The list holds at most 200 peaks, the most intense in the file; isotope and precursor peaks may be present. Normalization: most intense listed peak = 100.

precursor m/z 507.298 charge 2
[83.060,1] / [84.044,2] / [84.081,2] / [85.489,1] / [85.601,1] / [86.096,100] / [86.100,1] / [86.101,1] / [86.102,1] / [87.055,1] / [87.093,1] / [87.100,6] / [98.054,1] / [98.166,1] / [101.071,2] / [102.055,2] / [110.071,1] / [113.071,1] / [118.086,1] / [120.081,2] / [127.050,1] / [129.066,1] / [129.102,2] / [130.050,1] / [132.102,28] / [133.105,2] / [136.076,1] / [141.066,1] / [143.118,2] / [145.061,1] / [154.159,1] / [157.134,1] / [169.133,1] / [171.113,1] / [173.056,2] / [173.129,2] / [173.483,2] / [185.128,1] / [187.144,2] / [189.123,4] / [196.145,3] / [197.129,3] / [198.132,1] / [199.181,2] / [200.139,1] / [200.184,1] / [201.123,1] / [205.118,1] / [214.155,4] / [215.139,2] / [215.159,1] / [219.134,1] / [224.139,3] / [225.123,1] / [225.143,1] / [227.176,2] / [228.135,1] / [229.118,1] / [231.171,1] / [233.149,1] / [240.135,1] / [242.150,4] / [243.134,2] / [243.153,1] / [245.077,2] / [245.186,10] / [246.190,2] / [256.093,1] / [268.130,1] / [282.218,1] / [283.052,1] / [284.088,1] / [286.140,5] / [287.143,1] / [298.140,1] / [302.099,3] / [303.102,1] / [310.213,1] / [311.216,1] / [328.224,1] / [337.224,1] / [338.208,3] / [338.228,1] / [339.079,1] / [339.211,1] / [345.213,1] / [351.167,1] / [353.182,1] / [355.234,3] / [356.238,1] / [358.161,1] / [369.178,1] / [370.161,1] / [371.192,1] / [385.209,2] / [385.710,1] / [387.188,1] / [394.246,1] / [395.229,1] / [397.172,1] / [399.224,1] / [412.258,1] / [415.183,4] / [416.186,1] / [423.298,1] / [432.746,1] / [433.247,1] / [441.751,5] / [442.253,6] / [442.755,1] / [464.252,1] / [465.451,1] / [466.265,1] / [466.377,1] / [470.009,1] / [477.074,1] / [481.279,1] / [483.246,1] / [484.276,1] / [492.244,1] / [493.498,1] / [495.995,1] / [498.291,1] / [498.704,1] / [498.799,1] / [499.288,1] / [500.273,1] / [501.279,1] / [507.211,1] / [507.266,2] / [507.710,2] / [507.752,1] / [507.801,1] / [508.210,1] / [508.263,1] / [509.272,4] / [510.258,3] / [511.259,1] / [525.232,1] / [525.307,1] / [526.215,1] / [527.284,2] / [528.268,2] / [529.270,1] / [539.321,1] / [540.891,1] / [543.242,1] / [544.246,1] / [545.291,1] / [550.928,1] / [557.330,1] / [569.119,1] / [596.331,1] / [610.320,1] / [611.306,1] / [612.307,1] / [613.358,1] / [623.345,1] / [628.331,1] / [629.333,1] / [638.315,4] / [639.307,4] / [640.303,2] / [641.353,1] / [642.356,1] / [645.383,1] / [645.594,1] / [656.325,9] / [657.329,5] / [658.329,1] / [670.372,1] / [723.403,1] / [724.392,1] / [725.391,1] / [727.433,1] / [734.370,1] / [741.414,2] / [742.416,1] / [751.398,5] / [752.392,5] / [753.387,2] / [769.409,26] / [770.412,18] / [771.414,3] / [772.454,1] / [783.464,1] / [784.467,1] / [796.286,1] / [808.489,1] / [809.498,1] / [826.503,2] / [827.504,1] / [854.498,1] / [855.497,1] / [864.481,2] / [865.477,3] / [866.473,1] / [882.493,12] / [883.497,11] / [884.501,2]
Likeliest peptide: QLLGDELLL 99%
Mods: none | Formula: C46H80N10O15 | Calculated monoisotopic mass: 1012.5805 Da | Backbone bonds with an ion: 7 of 8 | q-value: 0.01 | Protein: Protein FAM131A (FAM131A, Q6UXB0) | Location: 274-282
Labelled peaks:
| m/z | ion |
|---|---|
| 132.102 | y1 |
| 245.186 | y2 |
| 242.150 | b2 |
| 355.234 | b3 |
| 412.258 | b4 |
| 527.284 | b5 |
| 656.325 | b6 |
| 769.409 | b7 |
| 882.493 | b8 |
| 227.176 | y2-H2O |
| 641.353 | y6-H2O |
| 224.139 | b2-H2O |
| 225.123 | b2-NH3 |
| 337.224 | b3-H2O |
| 338.208 | b3-NH3 |
| 394.246 | b4-H2O |
| 395.229 | b4-NH3 |
| 509.272 | b5-H2O |
| 510.258 | b5-NH3 |
| 638.315 | b6-H2O |
| 751.398 | b7-H2O |
| 864.481 | b8-H2O |
| 101.071 | a1 |
| 214.155 | a2 |
| 499.288 | a5 |
| 628.331 | a6 |
| 741.414 | a7 |
| 854.498 | a8 |
| 498.291 | p-H2O(2+) |
| 143.118 | int(LG-CO) |
| 145.061 | int(GD-CO) |
| 171.113 | int(LG) |
| 173.056 | int(GD) |
| 215.139 | int(EL-CO) |
| 243.134 | int(EL) |
| 245.077 | int(DE) |
| 284.088 | int(GDE-H2O) |
| 286.140 | int(LGD) |
| 302.099 | int(GDE) |
| 358.161 | int(DEL) |
| 399.224 | int(LLGD) |
| 415.183 | int(LGDE) |
| 84.044 | E-H2O immonium |
| 86.096 | L/I immonium |
| 102.055 | E immonium |
| 133.105 | y1 isotope |
| 215.159 | a2 isotope |
| 225.143 | b2-H2O isotope |
| 243.153 | b2 isotope |
| 246.190 | y2 isotope |
| 287.143 | int(LGD) isotope |
| 303.102 | int(GDE) isotope |
| 338.228 | b3-H2O isotope |
| 339.211 | b3-NH3 isotope |
| 356.238 | b3 isotope |
| 416.186 | int(LGDE) isotope |
| 511.259 | b5-NH3 isotope |
| 629.333 | a6 isotope |
| 642.356 | y6-H2O isotope |
| 657.329 | b6 isotope |
| 658.329 | b6 2nd isotope |
| 742.416 | a7 isotope |
| 770.412 | b7 isotope |
| 771.414 | b7 2nd isotope |
| 855.497 | a8 isotope |
| 883.497 | b8 isotope |
| 884.501 | b8 2nd isotope |

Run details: Species of origin: Homo sapiens. A protease was not used on the sample before the peptides were measured. For these measurements the instrument was Orbitrap Fusion and fragmentation was done by HCD.